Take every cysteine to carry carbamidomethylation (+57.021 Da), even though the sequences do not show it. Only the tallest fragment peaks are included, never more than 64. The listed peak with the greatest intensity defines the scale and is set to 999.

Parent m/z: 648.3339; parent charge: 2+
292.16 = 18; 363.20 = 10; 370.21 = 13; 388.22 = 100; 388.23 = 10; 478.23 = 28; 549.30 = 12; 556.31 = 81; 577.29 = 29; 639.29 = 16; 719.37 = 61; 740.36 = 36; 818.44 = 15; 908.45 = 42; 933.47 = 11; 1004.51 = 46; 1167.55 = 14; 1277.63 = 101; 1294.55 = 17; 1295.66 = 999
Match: KYADVYPAPGSK, 0.99
Modifications: none
Theoretical neutral mass: 1294.6558 Da
Precursor mass error: -1.9 ppm
Matched intensity: 91%
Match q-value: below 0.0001
Protein match: Alanine--tRNA ligase (alaS, B2UKT4)
Residues: 287-298
Species: Akkermansia muciniphila
Observed mass: 1294.653 Da
Assigned peaks: {"292.16": "b2", "363.20": "b3", "370.21": "y4-H2O", "388.22": "y4", "478.23": "b4", "549.30": "a5", "556.31": "y6", "577.29": "b5", "719.37": "y7", "740.36": "b6", "818.44": "y8", "908.45": "b8", "933.47": "y9", "1004.51": "y10", "1167.55": "y11", "1295.66": "parent"}

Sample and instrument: The sample under study is from Akkermansia muciniphila ATCC BAA-835. Sample conditions: strain: ATCC BAA-835; treatment: monoculture; medium: BHI base medium; material: cell pellet; time: 24 h. The proteins had been digested by trypsin. Tandem mass spectra were obtained on timsTOF Pro.